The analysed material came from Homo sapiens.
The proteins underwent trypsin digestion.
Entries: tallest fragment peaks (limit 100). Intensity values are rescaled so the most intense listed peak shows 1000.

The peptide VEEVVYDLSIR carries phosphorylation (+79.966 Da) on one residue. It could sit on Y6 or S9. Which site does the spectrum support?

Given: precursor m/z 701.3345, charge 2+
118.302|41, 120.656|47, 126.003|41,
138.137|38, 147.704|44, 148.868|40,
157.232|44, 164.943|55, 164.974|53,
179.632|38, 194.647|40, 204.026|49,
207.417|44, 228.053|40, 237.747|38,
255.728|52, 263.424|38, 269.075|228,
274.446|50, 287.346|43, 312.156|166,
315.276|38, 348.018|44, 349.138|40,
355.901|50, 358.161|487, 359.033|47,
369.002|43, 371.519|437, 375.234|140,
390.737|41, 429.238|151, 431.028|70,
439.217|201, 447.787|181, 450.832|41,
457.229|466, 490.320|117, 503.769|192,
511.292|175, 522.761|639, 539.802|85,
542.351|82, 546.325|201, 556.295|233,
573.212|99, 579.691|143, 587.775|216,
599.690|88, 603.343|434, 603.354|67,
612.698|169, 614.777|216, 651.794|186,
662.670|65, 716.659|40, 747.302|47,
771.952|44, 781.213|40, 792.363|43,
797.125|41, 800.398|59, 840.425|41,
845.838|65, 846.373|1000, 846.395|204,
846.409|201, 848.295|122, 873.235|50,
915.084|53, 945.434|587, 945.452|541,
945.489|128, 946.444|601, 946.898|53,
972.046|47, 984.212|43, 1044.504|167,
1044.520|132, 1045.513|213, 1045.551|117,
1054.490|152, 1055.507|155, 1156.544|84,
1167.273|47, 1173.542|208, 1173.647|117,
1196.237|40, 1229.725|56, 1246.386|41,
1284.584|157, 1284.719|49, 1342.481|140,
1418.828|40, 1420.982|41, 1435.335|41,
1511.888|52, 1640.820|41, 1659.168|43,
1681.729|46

So it is Y6: VEEVVY(+79.97)DLSIR. y_3+ at 375.234 and y_5+ at 603.343 can be explained by Y6 but not by S9.

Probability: 0.99
Peak assignments:
  375.234 y_3+
  603.343 y_5+
  846.373 y_6+
  945.452 y_7+
  1044.520 y_8+
  522.761 y_8++
  1173.542 y_9+
  651.794 y_10++
  358.161 b_3+
  457.229 b_4+
  556.295 b_5+
  1284.584 y_10-H2O+
  439.217 b_4-H2O+